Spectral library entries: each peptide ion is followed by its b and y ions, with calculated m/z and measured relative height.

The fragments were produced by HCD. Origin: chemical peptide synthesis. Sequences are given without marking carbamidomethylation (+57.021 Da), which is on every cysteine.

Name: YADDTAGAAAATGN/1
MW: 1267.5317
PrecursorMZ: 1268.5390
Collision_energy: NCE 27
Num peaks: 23
133.061 2 y1
190.082 3 y2
235.108 5 b2
291.130 18 y3
350.135 6 b3
362.167 18 y4
433.204 14 y5
465.162 21 b4
504.241 22 y6
566.209 17 b5
575.278 11 y7
632.300 36 y8
637.246 25 b6
694.268 25 b7
703.337 15 y9
765.305 72 b8
804.385 4 y10
836.342 100 b9
907.379 83 b10
978.416 43 b11
1034.438 3 y12
1079.464 17 b12
1136.485 5 b13

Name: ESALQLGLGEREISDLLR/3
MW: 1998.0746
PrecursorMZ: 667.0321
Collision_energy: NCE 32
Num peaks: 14
175.119 14 y1
217.082 4 b2
288.119 18 b3
401.287 19 y3
565.812 6 y9++
594.323 22 y10++
603.346 7 y5
650.865 12 y11++
679.375 96 y12++
735.917 90 y13++
742.391 6 b14++
799.947 100 y14++
856.489 29 y15++
892.007 24 y16++

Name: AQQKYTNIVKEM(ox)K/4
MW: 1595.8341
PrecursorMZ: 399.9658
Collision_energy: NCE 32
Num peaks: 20
147.113 39 y1
200.103 50 b2
212.099 10 y3++
294.148 59 y2
325.681 20 y5++
328.162 10 b3
382.223 8 y6++
423.191 42 y3
439.244 22 y7++
474.251 3 b8++
489.768 18 y8++
551.286 100 y4
571.300 22 y9++
635.347 11 y10++
650.354 85 y5
652.354 6 b11++
763.438 14 y6
834.410 4 b7
877.481 6 y7
978.529 5 y8

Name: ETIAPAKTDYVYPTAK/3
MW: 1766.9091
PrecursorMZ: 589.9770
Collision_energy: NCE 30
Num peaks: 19
147.113 8 y1
218.150 5 y2
231.098 11 b2
290.160 5 y5++
319.198 5 y3
344.182 2 b3
415.219 1 b4
416.250 38 y4
579.314 31 y5
593.311 12 y10++
628.830 9 y11++
677.356 100 y12++
712.875 48 y13++
769.417 11 y14++
841.445 11 y7
956.472 9 y8
1057.520 20 y9
1185.615 4 y10
1256.652 2 y11

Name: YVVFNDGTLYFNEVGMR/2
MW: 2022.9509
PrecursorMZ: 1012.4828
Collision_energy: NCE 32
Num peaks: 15
175.119 18 y1
263.139 100 b2
362.207 18 b3
363.181 17 y3
462.249 13 y4
591.292 5 y5
705.335 14 y6
852.403 28 y7
1015.467 40 y8
1128.551 16 y9
1229.598 8 y10
1286.620 22 y11
1401.647 14 y12
1515.690 15 y13
1662.758 10 y14

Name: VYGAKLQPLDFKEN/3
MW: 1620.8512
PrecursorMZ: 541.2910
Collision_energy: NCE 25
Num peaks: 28
133.061 1 y1
262.103 1 y2
263.139 21 b2
320.160 1 b3
326.650 1 y5++
380.721 4 b7++
390.198 3 y3
391.198 2 b4
429.248 5 b8++
431.719 16 y7++
485.790 1 b9++
495.748 1 y8++
519.293 1 b5
537.267 7 y4
543.303 1 b10++
616.338 3 y10++
616.837 2 b11++
632.377 1 b6
651.856 3 y11++
652.294 11 y5
680.367 100 y12++
745.406 1 b13++
760.435 7 b7
761.899 39 y13++
765.378 2 y6
862.430 12 y7
990.489 1 y8
1103.573 1 y9

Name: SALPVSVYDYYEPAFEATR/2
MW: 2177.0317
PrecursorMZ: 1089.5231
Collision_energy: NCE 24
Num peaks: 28
159.076 5 b2
175.119 3 y1
272.160 12 b3
276.167 3 y2
347.204 10 y3
369.213 13 b4
468.282 17 b5
476.246 9 y4
555.314 11 b6
623.315 6 y5
654.382 17 b7
791.405 71 y7
817.445 8 b8
855.886 2 y14++
920.447 34 y8
932.472 6 b9
953.947 100 y16++
1010.489 17 y17++
1083.510 38 y9
1095.536 7 b10
1246.574 22 y10
1258.599 3 b11
1361.601 34 y11
1387.642 5 b12
1524.664 64 y12
1623.733 13 y13
1710.765 17 y14
1906.886 5 y16

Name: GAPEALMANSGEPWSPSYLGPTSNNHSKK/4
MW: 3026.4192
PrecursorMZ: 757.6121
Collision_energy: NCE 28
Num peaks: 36
129.066 5 b2
147.113 4 y1
226.119 8 b3
275.208 3 y2
355.161 4 b4
362.240 5 y3
426.198 12 b5
499.299 4 y4
506.762 9 y9++
510.595 7 y14+++
535.273 15 y10++
539.282 18 b6
591.815 6 y11++
633.983 69 y17+++
670.323 12 b7
673.347 9 y12++
716.863 7 y13++
741.360 10 b8
765.389 68 y14++
808.905 71 y15++
814.417 9 y7
830.389 21 y23+++
855.403 3 b9
901.945 19 y16++
915.464 6 y8
950.471 100 y17++
1012.517 12 y9
1014.992 4 y18++
1043.503 10 y19++
1069.538 31 y10
1087.019 4 y20++
1128.499 7 b12
1179.559 2 y22++
1182.623 10 y11
1245.079 4 y23++
1529.771 6 y14

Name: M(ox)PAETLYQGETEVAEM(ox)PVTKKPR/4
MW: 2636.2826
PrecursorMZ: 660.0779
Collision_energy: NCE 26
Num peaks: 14
424.576 10 y11+++
486.787 9 y8++
551.308 24 y9++
586.826 89 y10++
636.361 99 y11++
700.882 61 y12++
751.406 100 y13++
822.370 34 b7
825.531 7 y7
844.438 69 y15++
908.467 15 y16++
950.429 22 b8
1007.450 16 b9
1136.493 13 b10

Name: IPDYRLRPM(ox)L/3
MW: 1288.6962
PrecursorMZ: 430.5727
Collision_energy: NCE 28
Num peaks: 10
132.102 2 y1
211.144 1 b2
279.137 1 y2
326.171 1 b3
376.190 6 y3
482.773 100 y7++
540.287 19 y8++
579.808 2 b9++
588.813 89 y9++
645.375 4 y5